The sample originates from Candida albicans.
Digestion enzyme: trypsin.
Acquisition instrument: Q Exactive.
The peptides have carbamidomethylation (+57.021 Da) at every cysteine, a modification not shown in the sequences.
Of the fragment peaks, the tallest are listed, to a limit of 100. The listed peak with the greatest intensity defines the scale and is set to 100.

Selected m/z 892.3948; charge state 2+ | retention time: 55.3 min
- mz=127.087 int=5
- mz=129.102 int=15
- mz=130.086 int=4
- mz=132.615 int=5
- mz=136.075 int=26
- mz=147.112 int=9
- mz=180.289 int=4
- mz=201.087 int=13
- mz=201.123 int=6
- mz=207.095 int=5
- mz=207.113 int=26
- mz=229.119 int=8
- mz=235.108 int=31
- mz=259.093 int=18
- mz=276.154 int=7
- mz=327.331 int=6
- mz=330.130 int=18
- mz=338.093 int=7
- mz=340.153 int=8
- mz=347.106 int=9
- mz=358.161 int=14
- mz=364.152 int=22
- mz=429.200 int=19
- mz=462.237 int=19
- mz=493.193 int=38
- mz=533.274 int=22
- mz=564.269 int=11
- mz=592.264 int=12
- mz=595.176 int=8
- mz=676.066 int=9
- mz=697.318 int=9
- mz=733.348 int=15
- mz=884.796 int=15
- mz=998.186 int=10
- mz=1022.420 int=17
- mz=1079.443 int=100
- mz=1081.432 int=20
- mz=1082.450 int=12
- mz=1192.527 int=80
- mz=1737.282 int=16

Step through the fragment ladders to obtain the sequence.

The precursor appears at m/z 892.3948 with charge 2+; its neutral mass is 1782.775 Da.

y series, read from the C-terminus, starting from water plus a proton (19.018):
y1 147.112: +128.094 = K
y2 276.154: +129.042 = E
y3 462.237: +186.083 = W
y4 533.274: +71.037 = A
y6 733.348: +200.074 = possibly A + E (order not shown)
y8 1022.420: +289.072 = possibly C(+57.02) + E (order not shown)
y9 1079.443: +57.023 = G
y10 1192.527: +113.084 = L/I
Step from the final y ion to the whole peptide (MH+): 591.26 = an unread stretch

b series, reading in from the N-terminus, initial value a proton (1.007):
b2 235.108: +234.101 = possibly A + Y, or F + S, or H + P (order not shown)
b3 364.152: +129.044 = E
b4 493.193: +129.041 = E
b5 592.264: +99.071 = V

The steps fix [234.101]EEVLG[289.072][200.074]AWEK, where a mass stands for residues that they leave open. L = Leu or Ile.

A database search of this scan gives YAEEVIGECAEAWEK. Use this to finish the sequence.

234.101 Da is YA, whose residues add up to 234.100.
289.072 Da is EC[Carbamidomethyl], whose residues add up to 289.073.
200.074 Da is AE, whose residues add up to 200.080.
Its calculated mass is 1782.777 Da, and the precursor gives 1782.775.

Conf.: 99%
Explained peaks: 147.112 (y1); 276.154 (y2); 462.237 (y3); 533.274 (y4); 733.348 (y6); 1022.420 (y8); 1079.443 (y9); 1192.527 (y10); 235.108 (b2); 364.152 (b3); 493.193 (b4); 592.264 (b5); 129.102 (y1-18); 130.086 (y1-17); 207.113 (a2); 564.269 (a5); 201.087 (int(AE)); 201.123 (int(EV-28)); 229.119 (int(EV)); 259.093 (int(EE)); 330.130 (int(AEE)); 340.153 (int(EEV-18)); 358.161 (int(EEV)); 429.200 (int(AEEV)); 136.075 (imm Y)